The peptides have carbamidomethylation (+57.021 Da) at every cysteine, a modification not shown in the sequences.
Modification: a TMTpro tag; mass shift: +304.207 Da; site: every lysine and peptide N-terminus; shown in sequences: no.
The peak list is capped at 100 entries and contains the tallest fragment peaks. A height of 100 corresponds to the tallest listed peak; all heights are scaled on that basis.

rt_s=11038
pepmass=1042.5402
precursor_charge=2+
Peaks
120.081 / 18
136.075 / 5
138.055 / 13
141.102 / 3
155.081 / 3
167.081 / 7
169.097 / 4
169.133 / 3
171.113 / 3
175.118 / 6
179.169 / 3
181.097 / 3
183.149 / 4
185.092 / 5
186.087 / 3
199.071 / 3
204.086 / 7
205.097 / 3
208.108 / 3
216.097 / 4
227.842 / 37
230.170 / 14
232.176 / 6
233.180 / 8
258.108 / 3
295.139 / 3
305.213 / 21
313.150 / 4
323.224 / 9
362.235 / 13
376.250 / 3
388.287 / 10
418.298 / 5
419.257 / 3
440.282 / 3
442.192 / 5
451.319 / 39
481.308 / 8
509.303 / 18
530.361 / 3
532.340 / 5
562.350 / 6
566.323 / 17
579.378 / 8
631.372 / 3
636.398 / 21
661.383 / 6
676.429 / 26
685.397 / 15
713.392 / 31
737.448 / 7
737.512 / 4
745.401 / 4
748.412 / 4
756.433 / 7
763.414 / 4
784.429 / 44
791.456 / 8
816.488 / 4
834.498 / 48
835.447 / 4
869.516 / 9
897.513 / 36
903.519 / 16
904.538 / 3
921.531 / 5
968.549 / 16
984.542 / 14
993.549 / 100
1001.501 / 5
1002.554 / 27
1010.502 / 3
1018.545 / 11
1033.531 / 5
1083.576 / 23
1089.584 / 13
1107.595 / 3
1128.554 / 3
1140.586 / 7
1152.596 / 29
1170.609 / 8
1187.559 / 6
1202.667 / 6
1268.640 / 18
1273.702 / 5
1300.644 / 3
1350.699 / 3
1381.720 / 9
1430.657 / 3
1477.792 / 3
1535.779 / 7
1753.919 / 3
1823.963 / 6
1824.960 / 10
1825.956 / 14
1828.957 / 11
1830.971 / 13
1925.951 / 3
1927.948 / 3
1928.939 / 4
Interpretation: GFGFAIADS[Phospho]PTGQK
Certainty: confident
Alternatives: n/a
PTMs: phosphorylation on S9
Calculated monoisotopic mass: 2083.0637 Da
Mass error: +1.1 ppm
Protein: Membrane-associated guanylate kinase, WW and PDZ domain-containing protein 3 (MAGI3, Q5TCQ9)
Location: 587-600
Species: Homo sapiens
Neutral mass: 2083.066 Da
Order not shown by the fragments: none
Fragment annotation: {"451.319": "y1", "579.378": "y2", "636.398": "y3", "737.448": "y4", "834.498": "y5", "1001.501": "y6", "1187.559": "y8", "1300.644": "y9", "362.235": "b1", "509.303": "b2", "566.323": "b3", "713.392": "b4", "784.429": "b5", "897.513": "b6", "968.549": "b7", "1083.576": "b8", "562.350": "y2-NH3", "816.488": "y5-H2O", "903.519": "y6-H3PO4", "1018.545": "y7-H3PO4", "1089.584": "y8-H3PO4", "1202.667": "y9-H3PO4", "1273.702": "y10-H3PO4", "1477.792": "y12-H3PO4", "1152.596": "b9-H3PO4", "1350.699": "b11-H3PO4", "1430.657": "b11-H2O", "1535.779": "b13-H3PO4", "481.308": "a2", "685.397": "a4", "756.433": "a5", "869.516": "a6", "993.549": "precursor-H3PO4^2", "1033.531": "precursor-H2O^2", "186.087": "int GQ", "205.097": "int FG", "120.081": "immonium F", "305.213": "intact tag"}

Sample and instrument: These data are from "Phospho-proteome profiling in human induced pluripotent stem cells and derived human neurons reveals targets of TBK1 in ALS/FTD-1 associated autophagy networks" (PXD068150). Taxonomy: Homo sapiens. Recorded for this sample: method: TMTpro 18-plex, Orbitrap HCD MS2. Proteins were cut into peptides with trypsin. Fragmented by HCD.